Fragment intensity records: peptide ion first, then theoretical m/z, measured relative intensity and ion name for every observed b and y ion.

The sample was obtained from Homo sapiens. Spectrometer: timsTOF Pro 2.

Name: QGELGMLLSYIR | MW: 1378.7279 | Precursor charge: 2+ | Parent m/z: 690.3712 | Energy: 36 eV
m/z | I(rel) | ion
----- | ----- | -----
315.130 | 24 | b(3)
451.266 | 29 | y(3)
485.235 | 18 | b(5)
538.298 | 100 | y(4)
616.276 | 40 | b(6)
651.382 | 43 | y(5)
764.466 | 20 | y(6)
895.507 | 38 | y(7)
952.528 | 59 | y(8)
1065.613 | 44 | y(9)
1194.655 | 30 | y(10)
END

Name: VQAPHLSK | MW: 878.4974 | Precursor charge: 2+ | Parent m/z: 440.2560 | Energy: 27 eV
m/z | I(rel) | ion
----- | ----- | -----
234.145 | 44 | y(2)
299.171 | 8 | b(3)
347.229 | 60 | y(3)
484.288 | 100 | y(4)
533.283 | 8 | b(5)
581.341 | 100 | y(5)
652.378 | 70 | y(6)
780.436 | 48 | y(7)
END

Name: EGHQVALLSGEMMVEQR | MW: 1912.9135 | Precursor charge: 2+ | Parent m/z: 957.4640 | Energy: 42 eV
m/z | I(rel) | ion
----- | ----- | -----
303.178 | 15 | y(2)
324.130 | 53 | b(3)
432.220 | 100 | y(3)
452.189 | 29 | b(4)
531.289 | 13 | y(4)
551.257 | 17 | b(5)
622.294 | 41 | b(6)
662.329 | 32 | y(5)
735.378 | 35 | b(7)
848.462 | 15 | b(8)
922.412 | 69 | y(7)
935.495 | 17 | b(9)
979.434 | 17 | y(8)
1066.466 | 13 | y(9)
1252.599 | 13 | b(12)
1292.634 | 37 | y(11)
1383.640 | 29 | b(13)
1590.798 | 15 | y(14)
END

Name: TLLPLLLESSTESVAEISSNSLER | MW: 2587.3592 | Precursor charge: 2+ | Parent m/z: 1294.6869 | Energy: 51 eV
m/z | I(rel) | ion
----- | ----- | -----
304.162 | 16 | y(2)
328.223 | 17 | b(3)
417.246 | 17 | y(3)
504.278 | 75 | y(4)
618.321 | 33 | y(5)
651.444 | 17 | b(6)
705.353 | 91 | y(6)
792.385 | 45 | y(7)
893.571 | 16 | b(8)
1034.511 | 41 | y(9)
1105.548 | 100 | y(10)
1291.649 | 36 | y(12)
1384.757 | 16 | b(13)
1483.825 | 95 | b(14)
1521.739 | 19 | y(14)
1683.905 | 36 | b(16)
1695.803 | 17 | y(16)
END

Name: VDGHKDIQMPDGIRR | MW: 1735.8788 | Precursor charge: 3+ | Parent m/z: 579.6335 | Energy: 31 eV
m/z | I(rel) | ion
----- | ----- | -----
357.206 | 59 | y(6)++
409.183 | 9 | b(4)
422.727 | 20 | y(7)++
486.756 | 34 | y(8)++
501.326 | 61 | y(4)
537.278 | 28 | b(5)
543.298 | 51 | y(9)++
600.811 | 100 | y(10)++
616.353 | 46 | y(5)
652.305 | 33 | b(6)
664.859 | 62 | y(11)++
713.405 | 45 | y(6)
765.389 | 32 | b(7)
819.412 | 42 | y(14)++
893.448 | 8 | b(8)
END

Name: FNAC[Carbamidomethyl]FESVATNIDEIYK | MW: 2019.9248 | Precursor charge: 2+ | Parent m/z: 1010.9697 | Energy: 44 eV
m/z | I(rel) | ion
----- | ----- | -----
310.176 | 65 | y(2)
333.156 | 41 | b(3)
493.186 | 29 | b(4)
667.330 | 15 | y(5)
780.414 | 15 | y(6)
995.504 | 53 | y(8)
1066.542 | 16 | y(9)
1252.642 | 100 | y(11)
1381.685 | 53 | y(12)
1469.637 | 64 | b(13)
1528.753 | 53 | y(13)
END

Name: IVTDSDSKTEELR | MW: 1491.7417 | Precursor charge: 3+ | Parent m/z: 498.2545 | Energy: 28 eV
m/z | I(rel) | ion
----- | ----- | -----
288.203 | 29 | y(2)
417.246 | 9 | y(3)
489.249 | 35 | y(8)++
532.765 | 70 | y(9)++
546.288 | 39 | y(4)
590.278 | 100 | y(10)++
640.802 | 54 | y(11)++
647.336 | 62 | y(5)
690.336 | 75 | y(12)++
775.431 | 21 | y(6)
862.463 | 56 | y(7)
977.490 | 10 | y(8)
1064.522 | 21 | y(9)
END

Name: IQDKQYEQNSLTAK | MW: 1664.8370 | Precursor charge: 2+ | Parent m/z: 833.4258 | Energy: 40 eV
m/z | I(rel) | ion
----- | ----- | -----
242.150 | 50 | b(2)
319.198 | 21 | y(3)
357.177 | 48 | b(3)
432.282 | 58 | y(4)
485.272 | 48 | b(4)
519.314 | 51 | y(5)
613.330 | 25 | b(5)
633.357 | 48 | y(6)
761.415 | 60 | y(7)
776.394 | 100 | b(6)
890.458 | 35 | y(8)
905.436 | 83 | b(7)
1053.521 | 23 | y(9)
1147.538 | 14 | b(9)
1181.580 | 9 | y(10)
1309.675 | 41 | y(11)
1347.654 | 20 | b(11)
1424.702 | 26 | y(12)
1519.739 | 21 | b(13)
END

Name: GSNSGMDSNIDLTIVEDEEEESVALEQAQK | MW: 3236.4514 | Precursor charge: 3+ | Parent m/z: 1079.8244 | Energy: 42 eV
m/z | I(rel) | ion
----- | ----- | -----
346.208 | 68 | y(3)
474.267 | 100 | y(4)
534.198 | 58 | b(6)
603.310 | 89 | y(5)
716.394 | 31 | y(6)
787.431 | 15 | y(7)
963.384 | 39 | b(10)
973.531 | 19 | y(9)
1023.989 | 71 | y(18)++
1078.411 | 47 | b(11)
1080.531 | 68 | y(19)++
1102.574 | 49 | y(10)
1191.495 | 86 | b(12)
1231.616 | 14 | y(11)
1292.542 | 28 | b(13)
1360.659 | 14 | y(12)
1405.626 | 60 | b(14)
1446.669 | 17 | y(26)++
1489.702 | 17 | y(13)
1504.695 | 15 | b(15)
END

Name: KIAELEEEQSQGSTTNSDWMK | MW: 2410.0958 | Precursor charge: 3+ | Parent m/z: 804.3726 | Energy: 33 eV
m/z | I(rel) | ion
----- | ----- | -----
278.153 | 36 | y(2)
313.223 | 46 | b(3)
441.195 | 15 | y(7)++
442.266 | 55 | b(4)
464.233 | 24 | y(3)
471.743 | 57 | b(8)++
491.719 | 37 | y(8)++
535.772 | 75 | b(9)++
555.350 | 37 | b(5)
563.745 | 32 | y(10)++
579.260 | 8 | y(4)
579.288 | 100 | b(10)++
627.775 | 29 | y(11)++
643.317 | 33 | b(11)++
666.292 | 8 | y(5)
671.291 | 23 | y(12)++
671.828 | 25 | b(12)++
684.393 | 59 | b(6)
715.344 | 38 | b(13)++
735.320 | 37 | y(13)++
765.868 | 17 | b(14)++
780.334 | 7 | y(6)
813.435 | 18 | b(7)
864.362 | 27 | y(15)++
881.382 | 50 | y(7)
928.884 | 50 | y(16)++
942.478 | 36 | b(8)
974.443 | 9 | b(18)++
982.430 | 41 | y(8)
1067.482 | 23 | b(19)++
1069.462 | 29 | y(9)
1070.536 | 39 | b(9)
1126.483 | 38 | y(10)
1157.568 | 7 | b(10)
1254.542 | 42 | y(11)
1285.627 | 33 | b(11)
1341.574 | 33 | y(12)
1342.649 | 23 | b(12)
1429.681 | 22 | b(13)
END

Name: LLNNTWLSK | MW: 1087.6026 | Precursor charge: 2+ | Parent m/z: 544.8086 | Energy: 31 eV
m/z | I(rel) | ion
----- | ----- | -----
533.308 | 81 | y(4)
634.356 | 51 | y(5)
748.399 | 60 | y(6)
862.442 | 100 | y(7)
975.526 | 60 | y(8)
END